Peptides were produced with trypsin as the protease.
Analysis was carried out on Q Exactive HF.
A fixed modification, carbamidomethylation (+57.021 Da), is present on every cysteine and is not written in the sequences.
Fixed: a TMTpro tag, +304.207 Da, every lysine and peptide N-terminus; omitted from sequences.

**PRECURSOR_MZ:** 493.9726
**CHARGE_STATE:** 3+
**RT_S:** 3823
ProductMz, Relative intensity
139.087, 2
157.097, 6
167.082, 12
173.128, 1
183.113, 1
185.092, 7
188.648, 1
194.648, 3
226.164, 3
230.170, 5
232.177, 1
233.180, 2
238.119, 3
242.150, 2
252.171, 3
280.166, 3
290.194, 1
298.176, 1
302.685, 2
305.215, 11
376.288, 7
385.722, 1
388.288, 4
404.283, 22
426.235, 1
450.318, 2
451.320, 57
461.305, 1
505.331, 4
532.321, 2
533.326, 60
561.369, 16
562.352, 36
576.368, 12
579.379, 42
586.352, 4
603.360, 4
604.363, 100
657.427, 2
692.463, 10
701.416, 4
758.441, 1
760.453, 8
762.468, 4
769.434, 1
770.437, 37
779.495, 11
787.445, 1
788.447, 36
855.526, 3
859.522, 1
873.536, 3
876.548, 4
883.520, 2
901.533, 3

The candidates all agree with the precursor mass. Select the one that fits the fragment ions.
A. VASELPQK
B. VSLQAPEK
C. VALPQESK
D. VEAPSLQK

It is D, VEAPSLQK. b and y ions matched: 7 for A, 3 for B, 3 for C and 13 for D.

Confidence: very high, 99%
Peaks accounted for: 451.320 is y1, 226.164 is y1^2, 579.379 is y2, 290.194 is y2^2, 692.463 is y3, 779.495 is y4, 876.548 is y5, 404.283 is b1, 533.326 is b2, 604.363 is b3, 701.416 is b4, 788.447 is b5, 901.533 is b6, 561.369 is y2-H2O, 562.352 is y2-NH3, 762.468 is y4-NH3, 859.522 is y5-NH3, 586.352 is b3-H2O, 770.437 is b5-H2O, 883.520 is b6-H2O, 376.288 is a1, 505.331 is a2, 576.368 is a3, 760.453 is a5, 873.536 is a6, 157.097 is int(PS-CO), 167.082 is int(PS-H2O), 185.092 is int(PS), 242.150 is int(LQ), 280.166 is int(PSL-H2O), 298.176 is int(PSL), 426.235 is int(PSLQ), 305.215 is intact tag